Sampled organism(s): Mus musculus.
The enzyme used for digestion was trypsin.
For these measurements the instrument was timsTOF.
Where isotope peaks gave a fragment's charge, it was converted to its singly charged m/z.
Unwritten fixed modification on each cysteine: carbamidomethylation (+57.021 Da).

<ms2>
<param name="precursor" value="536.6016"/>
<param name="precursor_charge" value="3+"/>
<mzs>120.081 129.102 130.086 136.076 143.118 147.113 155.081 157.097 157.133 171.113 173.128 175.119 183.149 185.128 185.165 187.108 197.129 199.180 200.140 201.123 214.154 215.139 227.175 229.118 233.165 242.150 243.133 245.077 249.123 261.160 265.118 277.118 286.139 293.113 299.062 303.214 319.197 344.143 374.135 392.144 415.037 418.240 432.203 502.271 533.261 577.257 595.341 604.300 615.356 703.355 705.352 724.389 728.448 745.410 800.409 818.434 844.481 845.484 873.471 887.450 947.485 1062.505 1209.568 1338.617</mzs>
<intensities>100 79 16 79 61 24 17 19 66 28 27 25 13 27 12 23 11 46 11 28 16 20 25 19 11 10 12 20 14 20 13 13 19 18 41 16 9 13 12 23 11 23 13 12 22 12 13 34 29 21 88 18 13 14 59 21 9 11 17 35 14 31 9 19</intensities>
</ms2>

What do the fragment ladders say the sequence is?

With a charge of 3+, the precursor at m/z 536.6016 amounts to 1606.783 Da as a neutral molecule.

y series read C-terminus first; origin at water plus a proton (19.018):
y1 147.113: +128.095 = K
y2 303.214: +156.101 = R
y3 418.240: +115.026 = D
y 604.300: +186.060 = a gap that may be W, or A + D, or E + G (this step gives no order)
y 705.352: +101.052 = T
y 818.434: +113.082 = L/I
y 947.485: +129.051 = E
y 1062.505: +115.020 = D
y 1209.568: +147.063 = F
y 1338.617: +129.049 = E
What is left from the last y ion to MH+: 269.17 = a gap that may be L/I + R (this step gives no order)

So far the sequence reads {269.17}EFDELT{186.060}DRK, with masses in place of the unread parts. L stands for leucine or isoleucine, which have the same mass.

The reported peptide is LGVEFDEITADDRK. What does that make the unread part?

269.17: LGV, 269.174 by calculation
186.060: AD, 186.064 by calculation
The whole peptide comes to 1606.784 Da, against 1606.783 measured.

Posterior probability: 99%
Fragment ions: y1 at 147.113, y2 at 303.214, y3 at 418.240, y5 at 604.300, y6 at 705.352, y7 at 818.434, y8 at 947.485, y9 at 1062.505, y10 at 1209.568, y11 at 1338.617, b2 at 171.113, y1-H2O at 129.102, y1-NH3 at 130.086, a2 at 143.118, internal GVE at 286.139, internal EFD-H2O at 374.135, internal EFD at 392.144, imm F at 120.081